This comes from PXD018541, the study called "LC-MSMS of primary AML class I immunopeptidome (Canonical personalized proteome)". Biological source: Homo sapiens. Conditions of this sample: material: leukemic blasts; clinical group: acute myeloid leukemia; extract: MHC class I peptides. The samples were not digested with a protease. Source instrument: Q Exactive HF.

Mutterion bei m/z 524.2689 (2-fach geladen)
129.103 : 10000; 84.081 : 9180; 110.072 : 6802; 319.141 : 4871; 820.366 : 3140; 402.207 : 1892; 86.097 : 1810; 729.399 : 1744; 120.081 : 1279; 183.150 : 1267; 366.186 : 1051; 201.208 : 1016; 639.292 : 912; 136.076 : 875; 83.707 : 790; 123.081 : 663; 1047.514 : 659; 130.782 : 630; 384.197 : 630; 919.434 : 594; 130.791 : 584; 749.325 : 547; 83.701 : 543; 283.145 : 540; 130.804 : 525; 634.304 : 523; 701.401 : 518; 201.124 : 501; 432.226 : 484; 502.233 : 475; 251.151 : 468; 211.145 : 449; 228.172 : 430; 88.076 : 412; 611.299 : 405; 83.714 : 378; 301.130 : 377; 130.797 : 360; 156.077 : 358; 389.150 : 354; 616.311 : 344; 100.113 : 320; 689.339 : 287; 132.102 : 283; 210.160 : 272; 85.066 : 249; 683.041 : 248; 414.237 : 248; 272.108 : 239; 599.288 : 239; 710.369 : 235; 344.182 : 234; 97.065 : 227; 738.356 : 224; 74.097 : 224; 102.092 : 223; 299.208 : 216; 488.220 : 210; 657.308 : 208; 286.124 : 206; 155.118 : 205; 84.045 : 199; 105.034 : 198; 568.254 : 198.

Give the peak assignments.
- y2, 319.141
- y3, 432.226
- y5, 634.304
- y6, 749.325
- y7, 820.366
- y8, 919.434
- b2, 228.172
- b3, 299.208
- b4, 414.237
- b6, 616.311
- b7, 729.399
- y2-H2O, 301.130
- b2-H2O, 210.160
- b2-NH3, 211.145
- b6-NH3, 599.288
- a7, 701.401
- ADMA internal, 389.150
- immonium K-NH3, 84.081
- immonium L/I, 86.097
- immonium H, 110.072
- immonium Y, 136.076

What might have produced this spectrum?
KVADMALHY
Match probability: 0.99

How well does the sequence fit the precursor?
+1.3 ppm, based on a calculated m/z of 524.2682.

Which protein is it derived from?
T-complex protein 1 subunit theta (CCT8, P50990), residues 296 to 304.

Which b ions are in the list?
b2, b3, b4, b6 and b7.

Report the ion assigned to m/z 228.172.
The peak at m/z 228.172 is assigned to b2, which represents the first 2 residues (KV), charge 1+.